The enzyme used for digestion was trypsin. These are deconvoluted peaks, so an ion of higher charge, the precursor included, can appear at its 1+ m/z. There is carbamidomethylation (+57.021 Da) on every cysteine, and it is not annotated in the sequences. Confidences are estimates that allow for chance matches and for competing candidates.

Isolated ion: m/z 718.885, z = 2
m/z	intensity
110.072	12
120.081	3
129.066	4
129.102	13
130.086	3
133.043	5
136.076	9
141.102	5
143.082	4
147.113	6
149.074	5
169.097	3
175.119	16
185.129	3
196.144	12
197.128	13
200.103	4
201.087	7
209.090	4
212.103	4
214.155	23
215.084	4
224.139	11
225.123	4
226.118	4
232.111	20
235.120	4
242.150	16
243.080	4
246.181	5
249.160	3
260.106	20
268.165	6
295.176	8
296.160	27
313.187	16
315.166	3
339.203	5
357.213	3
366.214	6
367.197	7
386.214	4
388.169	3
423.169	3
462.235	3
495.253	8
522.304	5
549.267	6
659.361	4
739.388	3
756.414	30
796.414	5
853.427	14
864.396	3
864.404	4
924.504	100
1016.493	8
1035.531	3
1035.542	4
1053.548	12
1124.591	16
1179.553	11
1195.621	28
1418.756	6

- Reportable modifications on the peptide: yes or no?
  Nope.

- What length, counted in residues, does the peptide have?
  Its length is 13 residues.

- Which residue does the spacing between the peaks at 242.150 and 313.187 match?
  The gap equals 71.037 and corresponds to alanine (A), which has a residue mass of 71.037.

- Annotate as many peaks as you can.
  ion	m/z
y(1)	175.119
y(4)	522.304
y(5)	659.361
y(6)	756.414
y(8)	924.504
y(9)	1053.548
y(10)	1124.591
y(11)	1195.621
b(2)	242.150
b(3)	313.187
y(6)-NH3	739.388
y(9)-H2O	1035.542
b(2)-H2O	224.139
b(2)-NH3	225.123
b(3)-H2O	295.176
b(3)-NH3	296.160
b(4)-H2O	366.214
b(4)-NH3	367.197
b(5)-H2O	495.253
a(2)	214.155
PA-CO internal	141.102
AA internal	143.082
PA internal	169.097
LA internal	185.129
AE internal	201.087
PH internal	235.120
imm(H)	110.072
imm(Y)	136.076

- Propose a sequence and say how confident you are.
  1) QLAAEPAPHALYR (99%)

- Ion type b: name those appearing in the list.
  b2 and b3.

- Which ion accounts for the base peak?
  The ion y(8) accounts for m/z 924.504: the last 8 residues (PAPHALYR), charge 1+.

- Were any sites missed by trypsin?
  Missed cleavages: none.

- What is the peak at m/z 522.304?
  It is y(4) at m/z 522.304: the last 4 residues (ALYR), charge 1+.